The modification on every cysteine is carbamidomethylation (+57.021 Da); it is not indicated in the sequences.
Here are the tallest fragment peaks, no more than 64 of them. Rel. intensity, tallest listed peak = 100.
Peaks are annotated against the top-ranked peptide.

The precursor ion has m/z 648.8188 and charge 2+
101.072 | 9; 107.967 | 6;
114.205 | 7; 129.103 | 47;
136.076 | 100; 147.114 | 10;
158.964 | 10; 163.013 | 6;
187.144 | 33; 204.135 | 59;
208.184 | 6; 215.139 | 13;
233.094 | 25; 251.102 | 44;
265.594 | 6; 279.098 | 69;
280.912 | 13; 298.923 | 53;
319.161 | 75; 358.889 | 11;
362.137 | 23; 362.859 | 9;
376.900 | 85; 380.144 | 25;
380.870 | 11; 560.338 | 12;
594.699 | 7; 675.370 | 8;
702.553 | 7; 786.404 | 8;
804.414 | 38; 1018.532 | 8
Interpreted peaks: 147.114 (y1 +K), 204.135 (y2 +G), 319.161 (y3 +N[Deamidated]), 560.338 (y5 +LK), 675.370 (y6 +D), 804.414 (y7 +E), 1018.532 (y9 +TL), 279.098 (b2 +YD), 380.144 (b3 +T), 129.103 (y1-H2O), 786.404 (y7-H2O), 362.137 (b3-H2O), 251.102 (a2), 187.144 (internal TL-CO), 215.139 (internal TL), 136.076 (imm Y)
What it could be: {"YDTLEDLKN[Deamidated]GK": 0.99}
Modified residues: deamidation on N9
Monoisotopic mass: 1295.6245 Da
Mass error: -1.1 ppm
Share of listed intensity explained: 68%
Taxon: Verticillium dahliae
Precursor neutral mass: 1295.623 Da
Order not fixed by the main ion series: Y1-D2, L7-K8

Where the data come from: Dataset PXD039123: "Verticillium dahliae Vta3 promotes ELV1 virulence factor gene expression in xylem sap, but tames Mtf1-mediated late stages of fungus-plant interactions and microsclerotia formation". The sample comes from Verticillium dahliae JR2. Sample conditions: strain: JR2; material: mycelium; medium: potato dextrose medium; time: 5 days growth; extract: GFP-Trap pull-down eluate. Digestion was done with trypsin. Instrument used: Q Exactive HF. Fragment m/z values are singly charged equivalents where a charge could be assigned, and as recorded otherwise.